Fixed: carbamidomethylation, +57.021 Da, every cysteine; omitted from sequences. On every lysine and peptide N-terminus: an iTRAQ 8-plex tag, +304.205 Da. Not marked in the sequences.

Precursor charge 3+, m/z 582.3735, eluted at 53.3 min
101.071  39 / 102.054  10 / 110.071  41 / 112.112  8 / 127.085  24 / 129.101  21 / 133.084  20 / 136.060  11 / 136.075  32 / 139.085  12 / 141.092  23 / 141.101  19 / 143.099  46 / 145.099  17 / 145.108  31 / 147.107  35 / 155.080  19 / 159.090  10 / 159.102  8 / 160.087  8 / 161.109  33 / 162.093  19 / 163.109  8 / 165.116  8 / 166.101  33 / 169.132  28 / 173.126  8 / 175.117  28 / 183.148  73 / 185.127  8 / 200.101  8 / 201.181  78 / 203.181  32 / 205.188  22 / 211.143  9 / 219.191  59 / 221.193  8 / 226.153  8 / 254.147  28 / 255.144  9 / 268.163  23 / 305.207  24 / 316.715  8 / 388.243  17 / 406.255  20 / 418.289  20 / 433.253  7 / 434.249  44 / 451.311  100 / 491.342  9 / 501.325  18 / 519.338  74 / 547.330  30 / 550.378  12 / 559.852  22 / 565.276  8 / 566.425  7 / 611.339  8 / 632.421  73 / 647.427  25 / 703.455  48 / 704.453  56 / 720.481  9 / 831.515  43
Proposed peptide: TLLAQPLGPVK
Match probability: 99%
Modifications: only the fixed ones | Monoisotopic mass: 1744.1072 Da | Cleavages seen: 9 of 10 | Precursor neutral mass: 1744.099 Da
Explained peaks: 451.311 (y1) | 519.338 (b2) | 632.421 (b3) | 704.453 (y4) | 703.455 (b4) | 831.515 (b5) | 101.071 (Imm-Q) | 254.147 (internal GPV) | 647.427 (y3) | 305.207 (tag ion) | 268.163 (internal PLG) | 406.255 (b1) | 501.325 (b2-H2O) | 550.378 (y2) | 491.342 (a2)

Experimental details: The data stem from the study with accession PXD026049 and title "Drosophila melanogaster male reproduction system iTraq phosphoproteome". Derived from Drosophila melanogaster. Conditions of this sample: material: male reproductive system (testis, accessory gland, ejaculatory duct, ejaculatory bulb); extract: TiO2 phosphopeptide enrichment; mixed conditions: Wolbachia wMel-infected and uninfected males, 3 replicates each. The proteins had been digested by trypsin. The spectra come from Q Exactive HF, and fragmentation was by HCD.